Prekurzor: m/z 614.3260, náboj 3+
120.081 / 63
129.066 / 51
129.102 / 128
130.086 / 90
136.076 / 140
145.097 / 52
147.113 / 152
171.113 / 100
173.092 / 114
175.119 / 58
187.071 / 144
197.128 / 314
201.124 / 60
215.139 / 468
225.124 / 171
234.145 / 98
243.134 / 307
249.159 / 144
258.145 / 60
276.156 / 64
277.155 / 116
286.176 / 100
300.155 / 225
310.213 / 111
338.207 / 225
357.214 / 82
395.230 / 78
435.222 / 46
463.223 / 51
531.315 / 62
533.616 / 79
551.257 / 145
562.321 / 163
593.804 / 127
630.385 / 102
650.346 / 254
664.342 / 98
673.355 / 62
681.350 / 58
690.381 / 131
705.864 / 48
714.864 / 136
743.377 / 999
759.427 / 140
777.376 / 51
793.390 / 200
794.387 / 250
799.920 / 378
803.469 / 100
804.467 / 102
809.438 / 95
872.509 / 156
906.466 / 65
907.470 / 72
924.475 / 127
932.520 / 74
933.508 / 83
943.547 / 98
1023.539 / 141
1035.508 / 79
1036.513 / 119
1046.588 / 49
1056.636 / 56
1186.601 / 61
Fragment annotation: [(743.377, "y12^2"), (215.139, "a2"), (799.920, "y13^2"), (243.134, "b2"), (650.346, "y10^2"), (300.155, "int(LGE)"), (338.207, "b3-18"), (225.124, "b2-18"), (147.113, "y1"), (249.159, "int(LY-28)"), (187.071, "int(GE)"), (1023.539, "y8"), (136.076, "imm Y"), (714.864, "y11^2"), (129.102, "y1-18"), (924.475, "y7"), (593.804, "y9^2"), (277.155, "int(LY)"), (171.113, "int(LG)"), (809.438, "y6"), (130.086, "y1-17"), (533.616, "y13^3"), (395.230, "b4-18"), (907.470, "y7-18 iso1"), (906.466, "y7-18"), (276.156, "y2"), (1186.601, "y9"), (258.145, "y2-18"), (681.350, "y5"), (705.864, "y11-18^2")]
Suggested sequence: Q[+0.9840]LLGELYVDKEYLEK (very high)
Mods: deamidation on Q1 | Molecular formula: C85H133N17O28 | Monoisotopic mass: 1839.9506 Da | Precursor error: +3.0 ppm | Matched intensity: 60% | Cleavages seen: 11 of 14 | From protein: Outer dynein arm-docking complex subunit 4 (ODAD4, Q96NG3) | Residues: 189-203 | Protein's organism: Homo sapiens | Order taken from the database: Q1-L2, E11-L13

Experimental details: The sample material stems from Homo sapiens. The digest was prepared with trypsin. Fragmentation was done with HCD.